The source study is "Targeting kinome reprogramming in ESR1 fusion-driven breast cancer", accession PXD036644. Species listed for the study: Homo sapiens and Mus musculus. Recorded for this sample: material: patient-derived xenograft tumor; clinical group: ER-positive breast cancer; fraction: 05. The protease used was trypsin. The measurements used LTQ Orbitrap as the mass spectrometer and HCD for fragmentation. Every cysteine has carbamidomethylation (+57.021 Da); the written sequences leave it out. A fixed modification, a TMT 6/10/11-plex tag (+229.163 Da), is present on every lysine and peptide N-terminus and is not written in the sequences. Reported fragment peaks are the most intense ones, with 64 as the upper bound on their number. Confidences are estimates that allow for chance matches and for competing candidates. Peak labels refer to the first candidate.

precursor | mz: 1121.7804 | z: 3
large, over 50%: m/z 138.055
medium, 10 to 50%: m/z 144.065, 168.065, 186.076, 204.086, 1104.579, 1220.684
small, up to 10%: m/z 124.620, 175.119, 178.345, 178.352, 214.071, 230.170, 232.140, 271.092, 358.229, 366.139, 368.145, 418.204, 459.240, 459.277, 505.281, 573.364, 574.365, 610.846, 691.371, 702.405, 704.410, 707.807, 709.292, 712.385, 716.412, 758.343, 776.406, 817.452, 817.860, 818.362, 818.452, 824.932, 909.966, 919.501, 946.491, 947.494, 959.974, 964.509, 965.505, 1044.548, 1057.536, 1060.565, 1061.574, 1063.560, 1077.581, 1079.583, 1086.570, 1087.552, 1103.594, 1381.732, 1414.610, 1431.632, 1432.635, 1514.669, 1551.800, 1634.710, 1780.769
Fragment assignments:
ion	m/z
y(1)	175.119
y(2)	232.140
y(6)	709.292
oxonium HexNAc fragment	138.055
oxonium HexNAc fragment	144.065
oxonium HexNAc-2H2O	168.065
oxonium HexNAc-H2O	186.076
oxonium HexNAc	204.086
oxonium HexHexNAc	366.139
Y1++	817.860
Y0	1431.632
Y1	1634.710
Y1+Fuc	1780.769
whole tag	230.170
Y1++ iso1	818.362
Y0 iso1	1432.635
Proposed peptide: N(+1930.69)YTDCTSEGR as its M+1 isotope
Match probability: 90%
Elemental formula: C128[13C]4H213N20[15N]O77S
Calculated monoisotopic mass: 3361.3222 Da
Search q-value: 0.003
Residues the ladder does not order: N1-D4, C5-E8